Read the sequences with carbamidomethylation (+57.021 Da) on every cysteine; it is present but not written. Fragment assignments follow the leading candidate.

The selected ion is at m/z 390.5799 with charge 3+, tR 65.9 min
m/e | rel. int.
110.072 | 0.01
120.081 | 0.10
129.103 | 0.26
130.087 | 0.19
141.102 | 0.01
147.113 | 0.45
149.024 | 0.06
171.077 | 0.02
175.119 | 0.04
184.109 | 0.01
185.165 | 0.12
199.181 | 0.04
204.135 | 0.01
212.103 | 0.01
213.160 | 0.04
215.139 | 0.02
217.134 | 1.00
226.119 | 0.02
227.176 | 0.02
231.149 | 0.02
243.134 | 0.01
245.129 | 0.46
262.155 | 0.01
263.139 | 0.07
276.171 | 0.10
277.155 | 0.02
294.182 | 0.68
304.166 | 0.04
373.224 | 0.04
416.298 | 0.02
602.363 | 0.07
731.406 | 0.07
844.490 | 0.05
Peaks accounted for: [(175.119, "y1"), (416.298, "y3"), (602.363, "y5"), (731.406, "y6"), (844.490, "y7"), (213.160, "b2"), (185.165, "a2")]
Rank 1: LVILEGELKR
Est. probability: 90%
Alternatives: none found
Elemental formula: C53H96N14O15
Monoisotopic mass: 1168.7180 Da
Error: -0.1 ppm
Bond coverage: 6 of 9
Organism: Mus musculus
Neutral mass: 1168.718 Da
Stretches of unproven order: L1-V2, G6-E7, L8-K9

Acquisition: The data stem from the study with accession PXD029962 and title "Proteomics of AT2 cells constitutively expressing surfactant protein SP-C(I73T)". The sample under study is from Mus musculus. Recorded for this sample: strain: C57BL/6J; material: isolated lung alveolar type 2 cells; genotype: wild type (WT/CreERT). Enzyme: trypsin. The mass spectrometer used was Q Exactive HF, with HCD as the fragmentation method.